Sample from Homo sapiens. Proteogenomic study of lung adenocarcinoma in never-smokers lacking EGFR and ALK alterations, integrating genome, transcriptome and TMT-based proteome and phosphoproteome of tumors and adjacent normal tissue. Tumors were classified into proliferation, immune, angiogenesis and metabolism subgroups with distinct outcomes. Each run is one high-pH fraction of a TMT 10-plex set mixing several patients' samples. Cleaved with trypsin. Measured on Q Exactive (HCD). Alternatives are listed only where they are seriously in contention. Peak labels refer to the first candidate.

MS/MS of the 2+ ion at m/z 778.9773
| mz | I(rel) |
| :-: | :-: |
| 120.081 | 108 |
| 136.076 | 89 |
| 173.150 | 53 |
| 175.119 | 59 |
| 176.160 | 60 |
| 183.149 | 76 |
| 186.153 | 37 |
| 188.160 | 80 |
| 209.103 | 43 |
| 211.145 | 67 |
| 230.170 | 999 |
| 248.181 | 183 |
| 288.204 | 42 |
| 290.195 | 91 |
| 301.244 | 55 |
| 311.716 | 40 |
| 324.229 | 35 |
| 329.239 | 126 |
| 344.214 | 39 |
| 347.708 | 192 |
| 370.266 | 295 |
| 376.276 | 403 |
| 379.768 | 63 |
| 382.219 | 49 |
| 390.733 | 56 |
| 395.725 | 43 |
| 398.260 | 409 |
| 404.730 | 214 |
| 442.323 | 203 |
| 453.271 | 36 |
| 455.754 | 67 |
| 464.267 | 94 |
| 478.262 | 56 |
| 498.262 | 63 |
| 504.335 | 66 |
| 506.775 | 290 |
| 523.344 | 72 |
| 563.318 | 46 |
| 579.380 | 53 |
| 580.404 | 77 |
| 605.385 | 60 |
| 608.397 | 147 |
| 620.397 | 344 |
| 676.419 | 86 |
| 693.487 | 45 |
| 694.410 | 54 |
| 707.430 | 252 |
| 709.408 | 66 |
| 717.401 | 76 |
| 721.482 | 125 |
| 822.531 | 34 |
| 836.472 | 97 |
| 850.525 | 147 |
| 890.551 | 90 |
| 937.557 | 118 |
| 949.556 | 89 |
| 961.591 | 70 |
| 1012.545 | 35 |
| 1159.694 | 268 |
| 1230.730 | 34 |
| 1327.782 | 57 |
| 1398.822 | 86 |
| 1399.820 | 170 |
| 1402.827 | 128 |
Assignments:
- y1, 376.276
- y2, 523.344
- y3, 620.397
- y4, 707.430
- y5, 836.472
- y6, 949.556
- y8, 1159.694
- y9, 1230.730
- b2, 398.260
- b4, 608.397
- b5, 721.482
- b6, 850.525
- b7, 937.557
- a2, 370.266
- a4, 580.404
- a5, 693.487
- a6, 822.531
- internal PLL, 324.229
- internal PLLE, 453.271
- imm(F), 120.081
- cleaved tag, 230.170
Top candidate: (+229.16)-PAPLLESPFK(+229.16) (confidence 0.99)
Molecular formula: C69[13C]8H123N13[15N]2O18 | Mass error: +1.3 ppm | Matched intensity: 53% | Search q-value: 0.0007 | Protein match: AP-3 complex subunit beta-1 (AP3B1, O00203) | Organism: Homo sapiens